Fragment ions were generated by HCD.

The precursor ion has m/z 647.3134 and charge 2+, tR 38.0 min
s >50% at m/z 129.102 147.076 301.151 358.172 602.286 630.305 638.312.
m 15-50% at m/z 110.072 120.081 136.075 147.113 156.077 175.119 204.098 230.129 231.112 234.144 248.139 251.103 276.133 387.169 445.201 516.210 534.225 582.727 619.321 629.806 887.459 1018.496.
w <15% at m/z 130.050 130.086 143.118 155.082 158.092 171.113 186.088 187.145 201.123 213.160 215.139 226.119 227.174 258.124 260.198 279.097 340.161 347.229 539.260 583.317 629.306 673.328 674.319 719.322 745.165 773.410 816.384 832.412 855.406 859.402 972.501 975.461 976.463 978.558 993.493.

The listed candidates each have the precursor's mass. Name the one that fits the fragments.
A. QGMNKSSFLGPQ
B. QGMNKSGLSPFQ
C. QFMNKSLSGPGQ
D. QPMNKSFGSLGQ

QFMNKSLSGPGQ, candidate C.

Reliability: 0.90
Ions assigned:
638.31: prec-H2O^2
301.15: y3
358.17: y4
147.08: y1
1018.50: y10
248.14: a2
120.08: imm F
445.20: y5
887.46: y9
204.10: y2
276.13: b2
186.09: y2-H2O
130.05: y1-NH3
993.49: b9
773.41: y8
258.12: b2-H2O
719.32: b6-NH3
976.46: b9-NH3
975.46: b9-H2O
832.41: b7-NH3
340.16: y4-H2O